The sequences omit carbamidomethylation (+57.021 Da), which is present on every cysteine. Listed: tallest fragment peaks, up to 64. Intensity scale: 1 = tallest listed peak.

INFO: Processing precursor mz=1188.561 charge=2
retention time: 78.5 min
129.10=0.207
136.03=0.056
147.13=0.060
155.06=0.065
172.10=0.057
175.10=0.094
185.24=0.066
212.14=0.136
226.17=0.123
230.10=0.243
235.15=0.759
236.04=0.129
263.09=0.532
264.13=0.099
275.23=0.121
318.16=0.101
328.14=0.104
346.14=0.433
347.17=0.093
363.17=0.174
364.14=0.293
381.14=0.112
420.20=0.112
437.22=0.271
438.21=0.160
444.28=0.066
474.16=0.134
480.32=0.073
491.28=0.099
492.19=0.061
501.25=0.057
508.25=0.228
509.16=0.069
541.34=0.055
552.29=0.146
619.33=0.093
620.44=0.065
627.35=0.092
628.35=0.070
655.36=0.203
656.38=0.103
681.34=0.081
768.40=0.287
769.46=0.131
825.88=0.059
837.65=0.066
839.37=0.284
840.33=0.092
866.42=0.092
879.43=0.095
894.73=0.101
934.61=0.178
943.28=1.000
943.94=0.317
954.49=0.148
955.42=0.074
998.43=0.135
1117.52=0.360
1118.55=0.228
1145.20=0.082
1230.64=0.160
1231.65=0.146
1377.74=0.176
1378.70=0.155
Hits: {"DFTQPGGPQAFIYDASENYKK": "almost certain"}
Mods: none; Chemical formula: C108H154N26O35; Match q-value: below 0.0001; From protein: Aconitate hydratase A (acnA, A0QX20)
Peak labels: 129.10 y1-H2O, 136.03 imm(Y), 147.13 y1, 235.15 a2, 263.09 b2, 275.23 y2, 346.14 b3-H2O, 364.14 b3, 420.20 y3-H2O, 474.16 b4-H2O, 492.19 b4, 552.29 y4, 681.34 y5, 768.40 y6, 769.46 y6 M+1, 837.65 y14 2+, 839.37 y7, 840.33 y7 M+1, 894.73 y16 2+, 943.28 y17 2+, 954.49 y8, 955.42 y8 M+1, 1117.52 y9, 1118.55 y9 M+1, 1230.64 y10, 1231.65 y10 M+1, 1377.74 y11, 1378.70 y11 M+1

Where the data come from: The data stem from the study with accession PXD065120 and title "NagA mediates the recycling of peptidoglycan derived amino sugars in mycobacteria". The sample comes from Mycolicibacterium smegmatis. Experimental condition: material: whole cells; medium: Middlebrook 7H9; time: mid-exponential phase (OD600 0.8); genotype: nagA deletion mutant. The digesting enzyme was trypsin. For these measurements the instrument was Orbitrap Fusion. Low-resolution MS/MS; allow 0.5 m/z on fragment masses.